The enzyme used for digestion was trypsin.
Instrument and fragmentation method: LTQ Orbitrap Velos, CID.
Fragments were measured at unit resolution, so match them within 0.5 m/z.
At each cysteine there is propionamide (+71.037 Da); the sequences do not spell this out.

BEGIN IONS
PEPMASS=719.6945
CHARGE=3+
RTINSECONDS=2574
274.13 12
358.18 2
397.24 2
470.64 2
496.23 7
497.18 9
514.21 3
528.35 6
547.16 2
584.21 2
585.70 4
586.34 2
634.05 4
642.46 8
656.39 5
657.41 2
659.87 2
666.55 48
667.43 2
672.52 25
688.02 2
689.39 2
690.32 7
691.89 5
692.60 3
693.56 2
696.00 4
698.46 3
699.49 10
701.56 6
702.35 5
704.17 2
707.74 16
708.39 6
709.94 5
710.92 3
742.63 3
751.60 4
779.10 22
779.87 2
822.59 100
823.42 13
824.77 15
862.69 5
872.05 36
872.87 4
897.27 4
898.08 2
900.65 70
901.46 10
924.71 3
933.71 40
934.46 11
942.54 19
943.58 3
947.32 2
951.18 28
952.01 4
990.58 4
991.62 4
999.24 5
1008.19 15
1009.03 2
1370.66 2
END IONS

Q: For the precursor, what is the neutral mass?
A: Neutral mass: 2156.062 Da; formula: (m/z − 1.00728) × 3.

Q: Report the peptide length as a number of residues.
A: The peptide is 21 residues long.

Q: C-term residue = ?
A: Arginine, symbol R.

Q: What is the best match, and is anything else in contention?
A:
  AANTGVSCVIDDAGRPVADVR (prob. 99%)

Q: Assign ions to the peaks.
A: 822.59 y15++ | 900.65 y17++ | 666.55 y19-H2O+++ | 933.71 b19-H2O++ | 872.05 y16++ | 951.18 y18++ | 672.52 y19+++ | 779.10 y14++ | 942.54 b19++ | 1008.19 y19++ | 274.13 y2 | 497.18 b6-NH3 | 642.46 y12++ | 496.23 b6-H2O | 528.35 y10++ | 656.39 y6 | 691.89 y13++ | 751.60 b15++ | 585.70 y11++ | 514.21 b6 | 584.21 b7-NH3 | 358.18 b4 | 657.41 y6 13C | 397.24 b5-H2O

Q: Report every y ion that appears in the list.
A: y2, y6, y10, y11, y12, y13, y14, y15, y16, y17, y18 and y19.

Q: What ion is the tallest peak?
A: m/z 822.59 is assigned as y15++, that is, the last 15 residues (SCVIDDAGRPVADVR), charge 2+.

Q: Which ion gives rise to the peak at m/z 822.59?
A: The m/z 822.59 peak is y15++, meaning the last 15 residues (SCVIDDAGRPVADVR), charge 2+.

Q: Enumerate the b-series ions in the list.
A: b4, b6, b15 and b19.